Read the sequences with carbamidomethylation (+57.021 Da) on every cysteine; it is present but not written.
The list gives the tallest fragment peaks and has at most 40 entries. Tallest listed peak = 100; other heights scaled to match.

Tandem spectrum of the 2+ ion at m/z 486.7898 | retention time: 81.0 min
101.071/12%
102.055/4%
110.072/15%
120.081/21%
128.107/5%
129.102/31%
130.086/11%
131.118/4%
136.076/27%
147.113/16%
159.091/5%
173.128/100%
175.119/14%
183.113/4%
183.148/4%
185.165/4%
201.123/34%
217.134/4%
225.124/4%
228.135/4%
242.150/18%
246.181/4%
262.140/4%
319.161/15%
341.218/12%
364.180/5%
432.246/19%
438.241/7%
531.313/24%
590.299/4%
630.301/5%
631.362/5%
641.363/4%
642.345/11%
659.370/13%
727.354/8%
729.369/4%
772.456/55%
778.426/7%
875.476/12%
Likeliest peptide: TVLQVLGDK (confident, 99%)
Modified residues: none | Molecular formula: C43H77N11O14 | Calculated mass: 971.5651 Da | Precursor error: -0.1 ppm | Matched intensity: 69% | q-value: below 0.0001 | From protein: Megakaryocyte and platelet inhibitory receptor G6b (Mpig6b, D7PDD4) | Protein positions: 116-124 | Protein's organism: Mus musculus | Measured neutral mass: 971.565 Da | Order taken from the database: T1-V2
Fragment annotation:
a2+: 173.128
y7+: 772.456
b2+: 201.123
y1-H2O+: 129.102
y5+: 531.313
y4+: 432.246
int LQ: 242.150
y1+: 147.113
y3+: 319.161
y6+: 659.370
int VLQ: 341.218
imm(Q): 101.071
y6-NH3+: 642.345
y1-NH3+: 130.086
b2-H2O+: 183.113
y6-H2O+: 641.363
y2+: 262.140
int QV: 228.135

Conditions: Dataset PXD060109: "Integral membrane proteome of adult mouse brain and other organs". Organism of origin: Mus musculus. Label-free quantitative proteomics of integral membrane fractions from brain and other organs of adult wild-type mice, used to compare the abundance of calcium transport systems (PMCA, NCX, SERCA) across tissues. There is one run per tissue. Sample details: genotype: wild type; material: lung; extract: integral membrane fraction (carbonate-extracted); time: adult. Proteolysis: trypsin.